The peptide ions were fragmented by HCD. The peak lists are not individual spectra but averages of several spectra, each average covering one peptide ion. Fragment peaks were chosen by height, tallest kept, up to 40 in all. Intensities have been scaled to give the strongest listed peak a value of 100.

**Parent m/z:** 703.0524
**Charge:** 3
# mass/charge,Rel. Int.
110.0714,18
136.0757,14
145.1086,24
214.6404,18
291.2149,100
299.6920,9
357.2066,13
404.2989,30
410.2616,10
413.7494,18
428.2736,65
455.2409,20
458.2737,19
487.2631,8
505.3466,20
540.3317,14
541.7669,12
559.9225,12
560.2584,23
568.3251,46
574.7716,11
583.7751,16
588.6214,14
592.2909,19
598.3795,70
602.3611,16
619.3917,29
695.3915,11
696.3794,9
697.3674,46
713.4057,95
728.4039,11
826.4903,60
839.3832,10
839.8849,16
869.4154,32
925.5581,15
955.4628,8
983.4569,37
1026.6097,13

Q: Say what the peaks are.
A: 291.2149 (y_1), 598.3795 (y_4), 428.2736 (y_2), 568.3251 (b_3), 697.3674 (b_4), 983.4569 (b_7), 869.4154 (b_6), 145.1086 (tag ion), 455.2409 (b_2), 214.6404 (y_2++), 110.0714 (immonium H), 540.3317 (a_3), 136.0757 (immonium Y), 695.3915 (y_5-NH3), 410.2616 (y_2-H2O), 299.6920 (y_4++), 955.4628 (a_7)

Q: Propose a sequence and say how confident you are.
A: [+144.1021]-YFIEGDNVTVINGLHK[+144.1021] (99%)

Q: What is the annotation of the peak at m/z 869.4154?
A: It is b_6 at m/z 869.4154: the first 6 residues (YFIEGD), charge 1+.